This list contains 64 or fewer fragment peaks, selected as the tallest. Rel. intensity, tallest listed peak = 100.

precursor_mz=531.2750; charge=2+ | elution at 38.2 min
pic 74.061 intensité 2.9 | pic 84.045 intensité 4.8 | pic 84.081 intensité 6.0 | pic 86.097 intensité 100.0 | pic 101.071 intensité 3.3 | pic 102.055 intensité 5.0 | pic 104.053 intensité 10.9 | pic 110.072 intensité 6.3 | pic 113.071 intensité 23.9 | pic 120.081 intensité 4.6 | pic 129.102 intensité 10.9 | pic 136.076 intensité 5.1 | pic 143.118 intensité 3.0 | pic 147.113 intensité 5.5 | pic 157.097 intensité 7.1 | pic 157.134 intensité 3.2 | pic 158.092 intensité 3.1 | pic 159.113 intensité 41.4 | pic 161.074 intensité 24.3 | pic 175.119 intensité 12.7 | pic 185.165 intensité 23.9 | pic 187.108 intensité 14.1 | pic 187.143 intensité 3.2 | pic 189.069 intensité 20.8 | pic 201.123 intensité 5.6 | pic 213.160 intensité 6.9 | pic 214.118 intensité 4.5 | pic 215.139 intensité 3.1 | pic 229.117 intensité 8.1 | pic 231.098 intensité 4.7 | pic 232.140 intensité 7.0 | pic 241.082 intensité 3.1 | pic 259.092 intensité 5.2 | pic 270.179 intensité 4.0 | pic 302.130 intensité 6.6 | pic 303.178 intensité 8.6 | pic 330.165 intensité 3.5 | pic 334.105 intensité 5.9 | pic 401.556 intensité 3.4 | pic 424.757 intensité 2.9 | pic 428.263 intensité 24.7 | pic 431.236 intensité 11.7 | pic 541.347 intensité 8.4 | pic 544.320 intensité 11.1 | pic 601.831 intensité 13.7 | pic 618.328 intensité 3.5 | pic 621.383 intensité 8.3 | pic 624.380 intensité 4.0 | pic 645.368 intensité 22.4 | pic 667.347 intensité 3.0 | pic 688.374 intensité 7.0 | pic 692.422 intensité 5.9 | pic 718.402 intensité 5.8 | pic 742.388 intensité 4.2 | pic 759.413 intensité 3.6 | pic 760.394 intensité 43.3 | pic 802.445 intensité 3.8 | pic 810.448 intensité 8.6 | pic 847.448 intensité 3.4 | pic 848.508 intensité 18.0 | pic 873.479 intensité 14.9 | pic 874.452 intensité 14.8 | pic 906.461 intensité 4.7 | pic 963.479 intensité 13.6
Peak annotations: y1 +R (175.119) | y2 +G (232.140) | y3 +A (303.178) | y4 +Q (431.236) | y5 +L (544.320) | y6 +T (645.368) | y7 +D (760.394) | y8 +I (873.479) | b2 +GM (189.069) | y1-NH3 (158.092) | y7-H2O (742.388) | a2 (161.074) | internal TL-CO (187.143) | internal ID-CO (201.123) | internal TL (215.139) | internal ID (229.117) | internal IDT (330.165) | imm(T) (74.061) | imm(Q-NH3) (84.045) | imm(L/I) (86.097) | imm(Q) (101.071) | imm(M) (104.053)
Proposed sequence: GMIDTLQAGR, 0.99
Modified residues: none; Elemental formula: C43H76N14O15S; Calculated mass: 1060.5335 Da; Mass error: +1.8 ppm; Bonds covered: 8 of 9; Source protein: ATPase, BadF/BadG/BcrA/BcrD type (Pden_2474, A1B4W7); Organism: Paracoccus denitrificans; Neutral mass: 1060.535 Da

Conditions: Species of origin: Paracoccus denitrificans SD1. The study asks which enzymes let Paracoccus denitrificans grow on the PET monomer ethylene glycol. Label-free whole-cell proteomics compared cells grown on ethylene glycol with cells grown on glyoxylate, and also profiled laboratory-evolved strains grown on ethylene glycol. The sample: material: cells. The digesting enzyme was trypsin. Instrument and fragmentation method: Orbitrap Exploris 480, HCD.